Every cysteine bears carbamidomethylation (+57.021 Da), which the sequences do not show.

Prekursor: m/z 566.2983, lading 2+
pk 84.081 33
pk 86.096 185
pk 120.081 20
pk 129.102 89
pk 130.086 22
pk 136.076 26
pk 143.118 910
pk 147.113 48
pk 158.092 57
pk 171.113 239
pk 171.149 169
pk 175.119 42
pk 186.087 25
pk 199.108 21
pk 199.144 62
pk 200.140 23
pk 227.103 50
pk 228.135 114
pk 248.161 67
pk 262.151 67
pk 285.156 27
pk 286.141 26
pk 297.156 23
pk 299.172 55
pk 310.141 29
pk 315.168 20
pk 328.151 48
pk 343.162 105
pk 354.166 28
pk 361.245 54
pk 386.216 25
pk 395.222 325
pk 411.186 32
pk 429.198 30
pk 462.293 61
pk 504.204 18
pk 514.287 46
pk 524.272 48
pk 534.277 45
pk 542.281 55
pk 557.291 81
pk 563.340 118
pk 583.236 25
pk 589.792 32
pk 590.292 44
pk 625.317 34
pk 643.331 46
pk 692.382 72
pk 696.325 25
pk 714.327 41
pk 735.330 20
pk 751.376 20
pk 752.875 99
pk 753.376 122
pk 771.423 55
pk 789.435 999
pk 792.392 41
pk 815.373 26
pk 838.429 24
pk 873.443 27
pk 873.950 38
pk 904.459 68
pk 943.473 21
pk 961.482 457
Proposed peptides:
#1 GLGDPETTLTK (confidence 0.99)
Modified residues: none
Calculated mass: 1130.5819 Da
Backbone bonds with an ion: 9 of 10
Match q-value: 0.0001
Protein: NAD(P)H-quinone oxidoreductase subunit N, chloroplastic (KIW84_054178, A0A9D4WTQ9)
Measured neutral mass: 1130.582 Da
Residues whose order the peaks leave open: G1-L2
Fragment ions:
m/z 147.113: y1
m/z 248.161: y2
m/z 361.245: y3
m/z 462.293: y4
m/z 563.340: y5
m/z 692.382: y6
m/z 789.435: y7
m/z 395.222: y7²⁺
m/z 904.459: y8
m/z 961.482: y9
m/z 171.113: b2
m/z 228.135: b3
m/z 343.162: b4
m/z 129.102: y1-H2O
m/z 130.086: y1-NH3
m/z 771.423: y7-H2O
m/z 386.216: y7-H2O²⁺
m/z 943.473: y9-H2O
m/z 143.118: a2
m/z 200.140: a3
m/z 315.168: a4
m/z 557.291: precursor-H2O²⁺
m/z 199.108: int PE-CO
m/z 227.103: int PE
m/z 286.141: int LGD
m/z 310.141: int PET-H2O
m/z 328.151: int PET
m/z 429.198: int PETT
m/z 542.281: int PETTL
m/z 643.331: int PETTLT
m/z 84.081: imm. K-NH3
m/z 86.096: imm. L/I

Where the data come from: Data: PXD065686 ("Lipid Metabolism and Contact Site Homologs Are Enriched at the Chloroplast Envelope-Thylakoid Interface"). In terms of species, the sample is from Lathyrus oleraceus. Protein digestion was performed with trypsin. MS used: Orbitrap Eclipse.